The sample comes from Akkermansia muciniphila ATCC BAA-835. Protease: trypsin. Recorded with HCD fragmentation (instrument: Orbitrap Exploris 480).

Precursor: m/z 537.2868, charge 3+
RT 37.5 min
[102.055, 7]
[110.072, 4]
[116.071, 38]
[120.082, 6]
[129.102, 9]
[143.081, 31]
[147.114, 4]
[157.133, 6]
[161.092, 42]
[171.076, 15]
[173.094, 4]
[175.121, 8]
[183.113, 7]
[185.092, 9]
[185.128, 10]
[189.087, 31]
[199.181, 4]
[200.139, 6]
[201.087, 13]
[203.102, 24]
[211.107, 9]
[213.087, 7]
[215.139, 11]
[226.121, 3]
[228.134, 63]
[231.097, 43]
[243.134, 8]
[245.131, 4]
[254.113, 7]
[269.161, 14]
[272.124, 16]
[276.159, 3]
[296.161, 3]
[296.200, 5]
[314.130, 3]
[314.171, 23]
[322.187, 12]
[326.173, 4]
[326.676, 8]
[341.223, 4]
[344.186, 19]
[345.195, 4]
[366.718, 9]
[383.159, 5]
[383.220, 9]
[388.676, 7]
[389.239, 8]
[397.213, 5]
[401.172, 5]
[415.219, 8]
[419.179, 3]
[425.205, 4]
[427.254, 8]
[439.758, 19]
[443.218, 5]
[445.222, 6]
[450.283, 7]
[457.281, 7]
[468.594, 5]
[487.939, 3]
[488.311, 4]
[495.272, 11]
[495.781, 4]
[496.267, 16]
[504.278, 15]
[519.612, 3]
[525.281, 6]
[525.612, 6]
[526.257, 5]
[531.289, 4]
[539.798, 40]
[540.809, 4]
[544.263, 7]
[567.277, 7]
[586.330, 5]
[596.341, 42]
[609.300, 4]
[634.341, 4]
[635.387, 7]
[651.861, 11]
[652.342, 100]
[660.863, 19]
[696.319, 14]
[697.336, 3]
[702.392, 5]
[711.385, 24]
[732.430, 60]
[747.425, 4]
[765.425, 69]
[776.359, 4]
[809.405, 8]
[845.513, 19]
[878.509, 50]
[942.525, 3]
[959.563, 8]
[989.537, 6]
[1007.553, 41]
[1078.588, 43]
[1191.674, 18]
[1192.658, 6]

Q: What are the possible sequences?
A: STTELAELIDSKFR [0.99]

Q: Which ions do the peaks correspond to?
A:
y5: 652.34
y6: 765.43
y7: 878.51
y9: 1078.59
internal-TE: 231.10
a2: 161.09
y10++: 596.34
y8: 1007.55
y9++: 539.80
b2: 189.09
y12++: 711.39
internal-TT: 203.10
internal-ELA: 314.17
y7++: 439.76
y11++: 660.86
y10: 1191.67
b3-H2O: 272.12
y8++: 504.28
b2-H2O: 171.08
y4++: 269.16
internal-AE: 201.09
y2: 322.19
internal-EL-CO: 215.14
y8-H2O++: 495.27
y11-H2O++: 651.86
internal-LA: 185.13
y6++: 383.22
internal-TT-H2O: 185.09
internal-LAEL: 427.25
internal-EL: 243.13
internal-TELA: 415.22
y5++: 326.68
y1: 175.12
imm. E: 102.06
y3: 450.28
internal-TE-H2O: 213.09
internal-LA-CO: 157.13
y8-H2O: 989.54
imm. F: 120.08
internal-AE-CO: 173.09
internal-ELA-H2O: 296.16
b4: 419.18